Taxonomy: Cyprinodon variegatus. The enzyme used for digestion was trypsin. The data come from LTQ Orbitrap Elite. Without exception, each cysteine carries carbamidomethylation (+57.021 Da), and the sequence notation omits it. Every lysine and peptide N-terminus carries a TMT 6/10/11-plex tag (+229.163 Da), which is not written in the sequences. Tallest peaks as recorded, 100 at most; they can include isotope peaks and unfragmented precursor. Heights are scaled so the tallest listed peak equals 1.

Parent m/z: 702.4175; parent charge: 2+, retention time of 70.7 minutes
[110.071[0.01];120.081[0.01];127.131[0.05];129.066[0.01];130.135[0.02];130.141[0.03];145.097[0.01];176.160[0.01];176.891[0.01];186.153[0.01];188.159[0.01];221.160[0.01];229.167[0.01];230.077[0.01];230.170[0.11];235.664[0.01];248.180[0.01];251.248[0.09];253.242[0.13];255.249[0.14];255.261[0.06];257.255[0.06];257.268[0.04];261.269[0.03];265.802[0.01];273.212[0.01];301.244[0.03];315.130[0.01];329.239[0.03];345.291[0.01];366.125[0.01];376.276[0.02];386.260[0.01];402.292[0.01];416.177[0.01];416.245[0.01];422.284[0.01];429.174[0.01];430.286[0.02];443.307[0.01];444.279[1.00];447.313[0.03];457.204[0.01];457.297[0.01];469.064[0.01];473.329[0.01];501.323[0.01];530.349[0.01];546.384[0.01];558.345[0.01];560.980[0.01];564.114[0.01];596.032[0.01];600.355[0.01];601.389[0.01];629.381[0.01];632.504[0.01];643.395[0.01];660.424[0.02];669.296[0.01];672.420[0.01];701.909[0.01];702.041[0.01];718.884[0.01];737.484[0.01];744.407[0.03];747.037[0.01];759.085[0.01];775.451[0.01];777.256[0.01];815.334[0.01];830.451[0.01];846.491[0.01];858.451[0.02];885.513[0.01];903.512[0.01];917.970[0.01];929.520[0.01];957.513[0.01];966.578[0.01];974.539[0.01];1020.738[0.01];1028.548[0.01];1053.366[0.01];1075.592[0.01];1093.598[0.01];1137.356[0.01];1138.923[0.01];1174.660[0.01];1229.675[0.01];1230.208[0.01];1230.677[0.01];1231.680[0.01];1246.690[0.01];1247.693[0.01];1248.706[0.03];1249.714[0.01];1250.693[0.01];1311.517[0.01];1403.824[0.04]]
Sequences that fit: {"VTAGADNVAK": 0.90}
Mods: only the fixed ones | Molecular formula: C55[13C]8H108N14[15N]2O19 | Intensity explained: 24% | Cleavages seen: 9 of 9 | Source protein: Superoxide dismutase [Cu-Zn] (A0A3Q2EED7) | Taxon: Cyprinodon variegatus | Neutral mass: 1402.820 Da | Peptide ends: one end was not made by the enzyme
Labelled peaks:
127.131 tag reporter
130.135 tag reporter
130.141 tag reporter
230.170 whole tag
301.244 a1+
329.239 b1+
376.276 y1+
402.292 a2+
430.286 b2+
447.313 y2+
473.329 a3+
501.323 b3+
530.349 a4+
546.384 y3+
558.345 b4+
601.389 a5+
629.381 b5+
643.395 y4-NH3+
660.424 y4+
744.407 b6+
775.451 y5+
846.491 y6+
858.451 b7+
903.512 y7+
929.520 a8+
957.513 b8+
974.539 y8+
1028.548 b9+
1075.592 y9+
1403.824 precursor+